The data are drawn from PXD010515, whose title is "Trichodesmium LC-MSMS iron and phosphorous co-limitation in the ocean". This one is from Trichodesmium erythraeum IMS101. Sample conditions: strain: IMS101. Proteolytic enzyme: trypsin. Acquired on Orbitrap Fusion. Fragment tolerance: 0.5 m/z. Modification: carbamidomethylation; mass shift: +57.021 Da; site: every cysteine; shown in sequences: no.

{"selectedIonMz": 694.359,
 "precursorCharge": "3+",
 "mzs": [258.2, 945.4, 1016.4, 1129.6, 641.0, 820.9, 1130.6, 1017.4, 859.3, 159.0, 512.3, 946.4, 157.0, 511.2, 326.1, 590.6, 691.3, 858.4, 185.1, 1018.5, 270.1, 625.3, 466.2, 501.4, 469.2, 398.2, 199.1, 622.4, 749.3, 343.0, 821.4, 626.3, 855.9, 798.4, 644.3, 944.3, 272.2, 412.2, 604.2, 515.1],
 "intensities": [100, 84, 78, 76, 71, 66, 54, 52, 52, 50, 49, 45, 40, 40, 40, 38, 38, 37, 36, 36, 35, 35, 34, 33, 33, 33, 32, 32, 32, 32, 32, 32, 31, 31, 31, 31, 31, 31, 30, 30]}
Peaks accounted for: 512.3: y4+, 858.4: y8+, 945.4: y9+ +S, 1016.4: y10+ +A, 1129.6: y11+ +L, 515.1: y15+++, 820.9: y16++ +P, 855.9: y17++ +A, 258.2: b3+ +SVA, 641.0: b14++, 157.0: y1-H2O+, 821.4: b9-H2O+, 159.0: a2+, 946.4: y9+ iso1, 1017.4: y10+ iso1, 1130.6: y11+ iso1
Leading candidate: SVAIAPDGQILASGSSDHTVR, 0.90
Mods: none
Matched intensity: 52%
Bond coverage: 10 of 20
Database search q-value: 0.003
Source protein: Serine/threonine protein kinase with WD40 repeats (Tery_0184, Q119Z9)
Taxon: Trichodesmium erythraeum
Neutral mass: 2080.055 Da